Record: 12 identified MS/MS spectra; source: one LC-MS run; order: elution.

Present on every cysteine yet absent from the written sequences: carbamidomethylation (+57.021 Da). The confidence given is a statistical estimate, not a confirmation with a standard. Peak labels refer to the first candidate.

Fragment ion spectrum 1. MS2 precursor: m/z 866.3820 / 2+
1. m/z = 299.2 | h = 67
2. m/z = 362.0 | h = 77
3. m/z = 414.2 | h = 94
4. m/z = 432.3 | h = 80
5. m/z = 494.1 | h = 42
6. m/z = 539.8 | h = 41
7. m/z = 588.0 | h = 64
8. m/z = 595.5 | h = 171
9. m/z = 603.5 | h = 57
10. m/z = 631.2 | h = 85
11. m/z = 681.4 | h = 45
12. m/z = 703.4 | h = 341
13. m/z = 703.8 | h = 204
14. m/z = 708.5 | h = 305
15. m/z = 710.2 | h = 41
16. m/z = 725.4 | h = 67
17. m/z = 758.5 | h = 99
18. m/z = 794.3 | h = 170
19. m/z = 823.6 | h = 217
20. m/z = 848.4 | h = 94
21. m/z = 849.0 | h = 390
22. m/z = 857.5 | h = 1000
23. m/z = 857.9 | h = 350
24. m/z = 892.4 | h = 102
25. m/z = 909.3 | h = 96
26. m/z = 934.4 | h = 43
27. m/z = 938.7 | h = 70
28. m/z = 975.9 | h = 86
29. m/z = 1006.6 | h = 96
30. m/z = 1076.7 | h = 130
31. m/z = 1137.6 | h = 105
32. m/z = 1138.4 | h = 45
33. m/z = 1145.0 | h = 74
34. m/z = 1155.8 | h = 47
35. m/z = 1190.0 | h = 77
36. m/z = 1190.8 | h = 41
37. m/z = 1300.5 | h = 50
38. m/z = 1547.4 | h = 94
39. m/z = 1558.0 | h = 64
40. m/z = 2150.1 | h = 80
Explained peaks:
* 432.3 = y4
* 595.5 = y5
* 708.5 = y6
* 823.6 = y7
* 938.7 = y8
* 703.4 = y12++
* 414.2 = b3
* 794.3 = b6
* 909.3 = b7
* 1137.6 = b9
* 1300.5 = b10
* 1558.0 = b13
* 892.4 = b7-NH3
* 1006.6 = b8-H2O
* 299.2 = a2
* 857.5 = prec-H2O++
* 1138.4 = b9 13C
Putative IDs:
* YYSENHDDLYSGLR (prob. 99%)

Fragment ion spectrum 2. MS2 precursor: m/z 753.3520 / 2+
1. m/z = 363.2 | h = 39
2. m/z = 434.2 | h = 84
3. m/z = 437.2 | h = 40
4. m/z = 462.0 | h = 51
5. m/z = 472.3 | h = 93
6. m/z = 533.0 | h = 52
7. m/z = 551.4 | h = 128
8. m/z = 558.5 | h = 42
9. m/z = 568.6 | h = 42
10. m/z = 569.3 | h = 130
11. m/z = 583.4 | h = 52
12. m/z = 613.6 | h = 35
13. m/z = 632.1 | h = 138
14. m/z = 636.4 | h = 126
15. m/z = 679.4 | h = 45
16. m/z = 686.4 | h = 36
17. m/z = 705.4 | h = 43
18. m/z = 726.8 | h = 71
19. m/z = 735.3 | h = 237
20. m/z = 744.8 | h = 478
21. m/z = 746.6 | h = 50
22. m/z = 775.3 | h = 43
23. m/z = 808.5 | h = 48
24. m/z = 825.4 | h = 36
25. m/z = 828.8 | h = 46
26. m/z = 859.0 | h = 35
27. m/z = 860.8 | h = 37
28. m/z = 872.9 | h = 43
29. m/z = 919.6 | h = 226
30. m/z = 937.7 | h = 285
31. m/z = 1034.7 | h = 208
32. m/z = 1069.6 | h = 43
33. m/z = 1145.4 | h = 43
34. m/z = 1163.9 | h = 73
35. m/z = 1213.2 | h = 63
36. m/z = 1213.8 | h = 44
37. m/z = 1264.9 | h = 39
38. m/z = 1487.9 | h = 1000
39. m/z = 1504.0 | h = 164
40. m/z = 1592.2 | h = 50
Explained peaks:
* 363.2 = y3
* 434.2 = y4
* 636.4 = y6
* 919.6 = y8
* 1034.7 = y9
* 472.3 = b4
* 569.3 = b5-H2O
* 1213.8 = b11-NH3
* 744.8 = prec-H2O++
Putative IDs:
* QLTEDPWTTASEK (prob. 99%)

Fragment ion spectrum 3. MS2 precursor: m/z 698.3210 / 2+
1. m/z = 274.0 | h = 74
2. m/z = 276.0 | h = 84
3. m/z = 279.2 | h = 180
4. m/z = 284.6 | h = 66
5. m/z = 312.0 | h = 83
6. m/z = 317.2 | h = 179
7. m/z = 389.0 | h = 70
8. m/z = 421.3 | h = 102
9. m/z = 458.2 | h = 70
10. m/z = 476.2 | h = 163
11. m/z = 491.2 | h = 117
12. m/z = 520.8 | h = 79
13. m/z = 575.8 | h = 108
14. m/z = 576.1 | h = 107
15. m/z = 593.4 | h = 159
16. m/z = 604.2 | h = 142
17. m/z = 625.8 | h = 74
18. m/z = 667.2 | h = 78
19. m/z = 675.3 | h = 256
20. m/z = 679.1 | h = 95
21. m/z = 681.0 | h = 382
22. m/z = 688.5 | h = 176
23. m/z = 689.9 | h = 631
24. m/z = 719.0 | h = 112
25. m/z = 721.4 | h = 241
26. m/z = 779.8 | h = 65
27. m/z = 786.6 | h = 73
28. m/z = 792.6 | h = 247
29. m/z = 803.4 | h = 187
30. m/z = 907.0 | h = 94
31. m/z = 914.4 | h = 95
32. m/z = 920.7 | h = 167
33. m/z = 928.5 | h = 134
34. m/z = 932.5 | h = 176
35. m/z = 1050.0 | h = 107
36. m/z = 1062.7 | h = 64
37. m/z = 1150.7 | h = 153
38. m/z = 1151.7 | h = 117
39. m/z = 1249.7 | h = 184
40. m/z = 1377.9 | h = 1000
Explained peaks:
* 317.2 = y3
* 593.4 = y5
* 721.4 = y6
* 792.6 = y7
* 920.7 = y8
* 1150.7 = y10
* 575.8 = y10++
* 476.2 = b4
* 604.2 = b5
* 675.3 = b6
* 803.4 = b7
* 932.5 = b8
* 1249.7 = b11
* 458.2 = b4-H2O
* 786.6 = b7-NH3
* 914.4 = b8-H2O
* 1062.7 = b9-NH3
* 1151.7 = y10 13C
Putative IDs:
* NMTEQAQEFGLK (prob. 99%)

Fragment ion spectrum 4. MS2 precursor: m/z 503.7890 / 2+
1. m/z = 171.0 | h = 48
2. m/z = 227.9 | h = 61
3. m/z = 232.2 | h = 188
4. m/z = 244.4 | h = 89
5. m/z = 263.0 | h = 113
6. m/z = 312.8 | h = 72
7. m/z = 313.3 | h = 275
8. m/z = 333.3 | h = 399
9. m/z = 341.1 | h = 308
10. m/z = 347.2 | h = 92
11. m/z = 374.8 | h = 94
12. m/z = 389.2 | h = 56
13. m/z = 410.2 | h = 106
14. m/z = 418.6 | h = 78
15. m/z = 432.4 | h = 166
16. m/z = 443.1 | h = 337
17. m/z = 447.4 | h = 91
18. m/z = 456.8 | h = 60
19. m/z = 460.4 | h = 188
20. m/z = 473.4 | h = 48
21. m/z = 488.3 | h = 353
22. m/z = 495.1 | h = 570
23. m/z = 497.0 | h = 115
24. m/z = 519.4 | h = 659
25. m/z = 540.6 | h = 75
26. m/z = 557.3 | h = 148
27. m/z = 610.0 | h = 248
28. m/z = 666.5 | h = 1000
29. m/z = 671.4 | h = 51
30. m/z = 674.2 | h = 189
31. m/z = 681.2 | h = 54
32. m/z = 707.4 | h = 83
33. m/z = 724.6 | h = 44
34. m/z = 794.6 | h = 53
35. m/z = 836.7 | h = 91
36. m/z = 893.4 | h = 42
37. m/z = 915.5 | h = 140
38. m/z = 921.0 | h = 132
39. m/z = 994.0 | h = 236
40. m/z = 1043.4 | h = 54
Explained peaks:
* 232.2 = y2
* 333.3 = y3
* 432.4 = y4
* 519.4 = y5
* 666.5 = y6
* 836.7 = y8
* 893.4 = y9
* 447.4 = y9++
* 171.0 = b2
* 341.1 = b4
* 488.3 = b5
* 557.3 = b6-H2O
* 313.3 = a4
* 460.4 = a5
* 495.1 = prec-H2O++
Putative IDs:
* IGGLFSVTGR (prob. 99%)

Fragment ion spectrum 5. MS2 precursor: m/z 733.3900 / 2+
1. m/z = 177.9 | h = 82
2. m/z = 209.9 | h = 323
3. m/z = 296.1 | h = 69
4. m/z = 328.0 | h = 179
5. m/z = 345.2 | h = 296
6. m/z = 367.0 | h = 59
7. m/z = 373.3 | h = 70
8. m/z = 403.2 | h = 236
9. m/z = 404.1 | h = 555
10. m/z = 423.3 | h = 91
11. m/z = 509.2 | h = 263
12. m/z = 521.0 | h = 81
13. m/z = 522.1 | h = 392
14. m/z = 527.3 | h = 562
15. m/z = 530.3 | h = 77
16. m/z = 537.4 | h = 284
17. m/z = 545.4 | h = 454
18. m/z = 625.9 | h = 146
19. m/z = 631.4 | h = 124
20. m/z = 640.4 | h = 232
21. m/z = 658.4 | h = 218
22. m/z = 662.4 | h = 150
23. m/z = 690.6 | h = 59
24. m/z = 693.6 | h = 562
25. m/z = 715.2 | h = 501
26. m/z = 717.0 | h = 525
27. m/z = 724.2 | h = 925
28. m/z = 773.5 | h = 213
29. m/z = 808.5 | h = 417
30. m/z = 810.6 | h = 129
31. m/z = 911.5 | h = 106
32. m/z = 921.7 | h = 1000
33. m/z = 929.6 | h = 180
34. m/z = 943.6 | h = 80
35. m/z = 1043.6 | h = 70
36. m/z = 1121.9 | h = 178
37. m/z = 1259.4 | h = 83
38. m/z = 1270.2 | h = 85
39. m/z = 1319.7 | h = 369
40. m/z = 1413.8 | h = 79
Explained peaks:
* 423.3 = y3
* 537.4 = y4
* 693.6 = y6
* 808.5 = y7
* 921.7 = y8
* 345.2 = b3
* 545.4 = b5
* 658.4 = b6
* 773.5 = b7
* 929.6 = b9
* 1043.6 = b10
* 1319.7 = b12
* 527.3 = b5-H2O
* 640.4 = b6-H2O
* 911.5 = b9-H2O
* 724.2 = prec-H2O++
Putative IDs:
* TDQTVIDGVNYIK (prob. 99%)

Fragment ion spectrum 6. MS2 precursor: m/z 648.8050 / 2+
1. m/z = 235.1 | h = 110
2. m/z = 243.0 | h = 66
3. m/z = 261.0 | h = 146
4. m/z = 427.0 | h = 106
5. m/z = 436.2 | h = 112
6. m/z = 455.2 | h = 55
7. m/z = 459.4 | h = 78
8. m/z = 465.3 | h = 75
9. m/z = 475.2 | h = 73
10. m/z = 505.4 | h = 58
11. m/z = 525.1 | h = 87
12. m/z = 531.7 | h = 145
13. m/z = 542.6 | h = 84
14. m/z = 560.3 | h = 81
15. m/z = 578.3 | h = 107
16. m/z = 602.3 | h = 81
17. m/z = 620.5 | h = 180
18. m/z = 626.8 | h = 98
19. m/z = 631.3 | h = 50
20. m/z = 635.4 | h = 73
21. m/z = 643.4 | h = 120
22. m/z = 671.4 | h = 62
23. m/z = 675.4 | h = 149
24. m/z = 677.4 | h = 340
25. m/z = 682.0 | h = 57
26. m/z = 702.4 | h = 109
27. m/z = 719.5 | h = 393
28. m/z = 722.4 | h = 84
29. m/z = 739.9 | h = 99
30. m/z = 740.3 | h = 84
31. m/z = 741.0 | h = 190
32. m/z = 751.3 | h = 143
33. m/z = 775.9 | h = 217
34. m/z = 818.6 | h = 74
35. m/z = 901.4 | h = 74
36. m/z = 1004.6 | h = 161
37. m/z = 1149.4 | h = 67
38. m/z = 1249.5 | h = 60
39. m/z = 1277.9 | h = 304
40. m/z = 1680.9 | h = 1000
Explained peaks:
* 261.0 = y2
* 505.4 = y4
* 620.5 = y5
* 719.5 = y6
* 818.6 = y7
* 475.2 = y8++
* 578.3 = b5
* 677.4 = b6
* 602.3 = y5-H2O
* 702.4 = y6-NH3
* 560.3 = b5-H2O
Putative IDs:
* SMEMVVDMINK (prob. 99%)

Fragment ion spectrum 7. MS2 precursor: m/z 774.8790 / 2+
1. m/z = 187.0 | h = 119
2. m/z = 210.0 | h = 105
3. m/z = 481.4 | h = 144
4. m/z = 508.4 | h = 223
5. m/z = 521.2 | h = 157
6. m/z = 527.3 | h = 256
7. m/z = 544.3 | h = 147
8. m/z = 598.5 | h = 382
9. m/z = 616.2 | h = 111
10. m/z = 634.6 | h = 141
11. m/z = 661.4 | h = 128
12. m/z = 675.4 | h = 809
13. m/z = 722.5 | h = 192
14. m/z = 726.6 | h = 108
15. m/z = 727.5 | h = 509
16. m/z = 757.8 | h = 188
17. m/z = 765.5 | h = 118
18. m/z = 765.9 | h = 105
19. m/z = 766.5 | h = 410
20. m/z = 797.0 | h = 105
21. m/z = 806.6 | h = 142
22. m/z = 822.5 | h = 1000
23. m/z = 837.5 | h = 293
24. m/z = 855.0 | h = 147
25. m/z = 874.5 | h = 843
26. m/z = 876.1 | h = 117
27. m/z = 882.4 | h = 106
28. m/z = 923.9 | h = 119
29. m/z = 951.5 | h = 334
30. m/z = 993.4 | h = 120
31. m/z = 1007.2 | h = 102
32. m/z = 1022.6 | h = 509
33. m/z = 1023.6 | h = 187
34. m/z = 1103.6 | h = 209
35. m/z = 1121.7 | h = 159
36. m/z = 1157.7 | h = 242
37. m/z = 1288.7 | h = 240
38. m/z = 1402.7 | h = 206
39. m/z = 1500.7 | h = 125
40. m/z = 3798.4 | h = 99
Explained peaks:
* 675.4 = y6
* 822.5 = y7
* 951.5 = y8
* 1022.6 = y9
* 1121.7 = y10
* 527.3 = b6
* 598.5 = b7
* 727.5 = b8
* 874.5 = b9
* 1157.7 = b12
* 1288.7 = b13
* 1402.7 = b14
* 1103.6 = y10-H2O
* 765.9 = prec-H2O++
* 1023.6 = y9 13C
Putative IDs:
* DLAGAVAEFPDAMNK (prob. 99%)

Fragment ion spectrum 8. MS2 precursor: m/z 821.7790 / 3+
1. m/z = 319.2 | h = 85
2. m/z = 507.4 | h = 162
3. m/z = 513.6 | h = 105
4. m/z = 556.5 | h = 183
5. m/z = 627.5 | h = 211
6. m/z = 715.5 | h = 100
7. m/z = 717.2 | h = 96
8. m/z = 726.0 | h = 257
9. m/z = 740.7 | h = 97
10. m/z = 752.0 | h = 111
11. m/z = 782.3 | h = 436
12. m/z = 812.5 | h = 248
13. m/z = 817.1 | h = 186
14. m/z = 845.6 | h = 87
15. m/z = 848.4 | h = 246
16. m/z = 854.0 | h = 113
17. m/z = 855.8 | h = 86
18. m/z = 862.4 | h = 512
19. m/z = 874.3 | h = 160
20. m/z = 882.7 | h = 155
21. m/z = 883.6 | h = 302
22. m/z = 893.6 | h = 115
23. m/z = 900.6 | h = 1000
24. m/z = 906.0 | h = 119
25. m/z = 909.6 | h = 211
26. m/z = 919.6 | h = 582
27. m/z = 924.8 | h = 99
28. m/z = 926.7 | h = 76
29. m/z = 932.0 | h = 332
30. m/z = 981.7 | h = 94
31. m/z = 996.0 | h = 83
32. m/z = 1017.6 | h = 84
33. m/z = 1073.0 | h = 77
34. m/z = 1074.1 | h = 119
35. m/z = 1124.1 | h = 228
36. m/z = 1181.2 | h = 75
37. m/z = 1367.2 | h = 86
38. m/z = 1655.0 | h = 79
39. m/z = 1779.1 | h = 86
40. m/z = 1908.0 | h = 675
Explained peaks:
* 556.5 = y6
* 627.5 = y7
* 900.6 = y9
* 507.4 = y10++
* 882.7 = y18++
* 932.0 = y19++
* 726.0 = b14++
* 782.3 = b15++
* 862.4 = b16++
* 1908.0 = b18
* 1074.1 = b21++
* 883.6 = y9-NH3
* 981.7 = b9-NH3
* 717.2 = b14-H2O++
* 740.7 = y8 or y22-H2O+++
Putative IDs:
* ILNEMVLANKPVGAICIAPAAVAK (prob. 90%)

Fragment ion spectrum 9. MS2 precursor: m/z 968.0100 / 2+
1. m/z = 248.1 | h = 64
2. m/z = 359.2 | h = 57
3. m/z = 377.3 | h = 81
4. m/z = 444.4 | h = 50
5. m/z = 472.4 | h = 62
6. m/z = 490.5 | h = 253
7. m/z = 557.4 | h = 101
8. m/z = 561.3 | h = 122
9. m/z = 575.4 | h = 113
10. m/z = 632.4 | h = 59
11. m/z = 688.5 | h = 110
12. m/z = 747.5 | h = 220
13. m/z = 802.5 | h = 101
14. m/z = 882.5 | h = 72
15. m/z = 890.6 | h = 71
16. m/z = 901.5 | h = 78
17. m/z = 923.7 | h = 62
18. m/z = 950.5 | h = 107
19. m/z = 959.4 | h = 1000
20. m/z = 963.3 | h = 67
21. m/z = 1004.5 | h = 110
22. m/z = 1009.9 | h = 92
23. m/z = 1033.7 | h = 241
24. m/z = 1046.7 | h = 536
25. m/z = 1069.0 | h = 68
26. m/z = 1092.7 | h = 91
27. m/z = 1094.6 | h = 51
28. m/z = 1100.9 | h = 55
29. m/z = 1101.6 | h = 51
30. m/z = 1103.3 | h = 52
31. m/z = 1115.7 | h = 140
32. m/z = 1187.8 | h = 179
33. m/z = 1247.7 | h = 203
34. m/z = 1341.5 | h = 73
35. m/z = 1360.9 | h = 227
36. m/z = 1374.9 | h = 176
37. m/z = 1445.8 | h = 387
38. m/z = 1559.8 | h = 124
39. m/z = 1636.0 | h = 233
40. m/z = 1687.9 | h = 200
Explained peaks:
* 248.1 = y2
* 377.3 = y3
* 490.5 = y4
* 561.3 = y5
* 632.4 = y6
* 747.5 = y7
* 1046.7 = y10
* 1247.7 = y12
* 1360.9 = y13
* 575.4 = b6
* 688.5 = b7
* 802.5 = b8
* 1004.5 = b10
* 1374.9 = b14
* 1445.8 = b15
* 1687.9 = b17
* 359.2 = y3-H2O
* 472.4 = y4-H2O
* 1115.7 = y11-H2O
* 444.4 = b5-H2O
* 557.4 = b6-H2O
* 959.4 = prec-H2O++
Putative IDs:
* TAFAAIINSDIADAALETK (prob. 99%)

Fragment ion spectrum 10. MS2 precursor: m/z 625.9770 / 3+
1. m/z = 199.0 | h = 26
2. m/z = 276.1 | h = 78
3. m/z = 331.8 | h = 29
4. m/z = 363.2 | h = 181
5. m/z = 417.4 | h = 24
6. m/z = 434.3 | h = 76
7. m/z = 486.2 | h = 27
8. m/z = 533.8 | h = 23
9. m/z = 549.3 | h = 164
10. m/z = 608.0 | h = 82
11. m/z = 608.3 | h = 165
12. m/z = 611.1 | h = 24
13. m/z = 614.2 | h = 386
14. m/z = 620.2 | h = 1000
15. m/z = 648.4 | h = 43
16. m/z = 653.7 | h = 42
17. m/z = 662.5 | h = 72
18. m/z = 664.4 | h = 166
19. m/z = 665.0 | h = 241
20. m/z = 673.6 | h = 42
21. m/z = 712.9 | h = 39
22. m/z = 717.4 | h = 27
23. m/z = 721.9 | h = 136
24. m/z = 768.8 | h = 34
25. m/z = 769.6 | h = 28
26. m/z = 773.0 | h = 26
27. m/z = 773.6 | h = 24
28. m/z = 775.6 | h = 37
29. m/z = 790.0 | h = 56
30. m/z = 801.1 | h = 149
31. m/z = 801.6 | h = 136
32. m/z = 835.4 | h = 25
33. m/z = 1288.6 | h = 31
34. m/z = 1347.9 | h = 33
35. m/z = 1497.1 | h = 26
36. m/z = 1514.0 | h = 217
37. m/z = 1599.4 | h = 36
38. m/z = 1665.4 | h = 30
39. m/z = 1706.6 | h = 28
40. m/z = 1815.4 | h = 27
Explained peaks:
* 276.1 = y2
* 363.2 = y3
* 434.3 = y4
* 549.3 = y5
* 662.5 = y6
* 331.8 = y6++
* 775.6 = y7
* 608.0 = b13++
* 664.4 = b14++
* 721.9 = b15++
* 1514.0 = b16
* 801.1 = b17++
* 417.4 = y4-NH3
* 712.9 = b15-H2O++
* 620.2 = prec-H2O+++
Putative IDs:
* LGEGTGAALAMELIDASTR (prob. 90%)

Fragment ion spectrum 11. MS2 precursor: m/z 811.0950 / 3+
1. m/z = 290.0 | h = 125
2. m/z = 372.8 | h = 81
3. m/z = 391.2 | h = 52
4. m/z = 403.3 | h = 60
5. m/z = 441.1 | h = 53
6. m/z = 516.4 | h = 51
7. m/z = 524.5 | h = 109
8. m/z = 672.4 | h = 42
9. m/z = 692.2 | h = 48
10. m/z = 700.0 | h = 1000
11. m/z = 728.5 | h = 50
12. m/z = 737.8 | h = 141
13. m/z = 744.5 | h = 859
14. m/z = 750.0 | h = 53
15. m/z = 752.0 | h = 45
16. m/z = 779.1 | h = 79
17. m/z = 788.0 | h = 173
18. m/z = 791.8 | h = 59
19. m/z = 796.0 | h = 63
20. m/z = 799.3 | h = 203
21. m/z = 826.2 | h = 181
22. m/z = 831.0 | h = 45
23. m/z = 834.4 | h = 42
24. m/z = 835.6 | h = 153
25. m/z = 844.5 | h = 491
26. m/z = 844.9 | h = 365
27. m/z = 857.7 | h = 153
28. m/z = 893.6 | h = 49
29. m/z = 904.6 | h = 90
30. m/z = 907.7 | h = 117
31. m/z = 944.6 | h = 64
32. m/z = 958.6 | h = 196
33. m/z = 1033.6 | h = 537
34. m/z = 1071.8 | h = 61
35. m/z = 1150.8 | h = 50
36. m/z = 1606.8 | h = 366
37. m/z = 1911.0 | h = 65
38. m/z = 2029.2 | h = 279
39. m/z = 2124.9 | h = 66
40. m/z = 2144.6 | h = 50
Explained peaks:
* 290.0 = y2
* 403.3 = y3
* 516.4 = y4
* 744.5 = y6
* 372.8 = y6++
* 857.7 = y7
* 958.6 = y8
* 700.0 = y12++
* 1911.0 = y17
* 1033.6 = b9
* 737.8 = b13++
* 788.0 = b14++
* 844.5 = b15++
* 2029.2 = b18
* 728.5 = b13-H2O++
* 779.1 = b14-H2O++
* 835.6 = b15-H2O++
Putative IDs:
* EYIDKGDLVPDDITIPMILDR (prob. 90%)

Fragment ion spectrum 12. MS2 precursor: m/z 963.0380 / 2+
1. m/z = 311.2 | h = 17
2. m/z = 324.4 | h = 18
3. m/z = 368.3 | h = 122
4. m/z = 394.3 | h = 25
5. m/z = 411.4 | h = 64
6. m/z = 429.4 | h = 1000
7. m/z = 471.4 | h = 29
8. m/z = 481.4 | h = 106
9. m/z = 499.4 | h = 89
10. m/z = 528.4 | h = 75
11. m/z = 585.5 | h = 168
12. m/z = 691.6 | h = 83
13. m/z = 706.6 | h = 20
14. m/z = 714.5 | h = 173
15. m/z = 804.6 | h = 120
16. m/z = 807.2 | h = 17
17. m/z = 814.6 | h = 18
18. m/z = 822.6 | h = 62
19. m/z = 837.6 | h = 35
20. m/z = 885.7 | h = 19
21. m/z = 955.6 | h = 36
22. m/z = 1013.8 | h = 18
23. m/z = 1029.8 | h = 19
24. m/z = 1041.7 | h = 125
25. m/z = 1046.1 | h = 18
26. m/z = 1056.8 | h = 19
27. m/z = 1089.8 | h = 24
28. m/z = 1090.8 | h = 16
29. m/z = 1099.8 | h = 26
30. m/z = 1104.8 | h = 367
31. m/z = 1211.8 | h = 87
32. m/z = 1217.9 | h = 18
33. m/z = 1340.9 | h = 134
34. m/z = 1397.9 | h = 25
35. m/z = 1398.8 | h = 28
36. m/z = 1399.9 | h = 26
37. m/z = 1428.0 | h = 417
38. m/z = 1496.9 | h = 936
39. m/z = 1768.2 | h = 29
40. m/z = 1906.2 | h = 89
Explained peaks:
* 429.4 = y4
* 528.4 = y5
* 585.5 = y6
* 714.5 = y7
* 1041.7 = y10
* 1211.8 = b11
* 1340.9 = b12
* 1397.9 = b13
* 1496.9 = b14
* 411.4 = y4-H2O
Putative IDs:
* ALCDVVLIDIVEGVPQGK (prob. 90%)

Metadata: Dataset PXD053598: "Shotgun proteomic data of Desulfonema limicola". The sample analysed here came from Desulfonema limicola str. Jadebusen. The sample: strain: Jadebusen; material: cells; extract: whole-cell urea/thiourea lysate, tryptic in-solution digest (shotgun). Proteins were proteolysed with trypsin. Data acquired on Bruker Daltonics amaZon series. Low-resolution MS/MS; allow 0.5 m/z on fragment masses.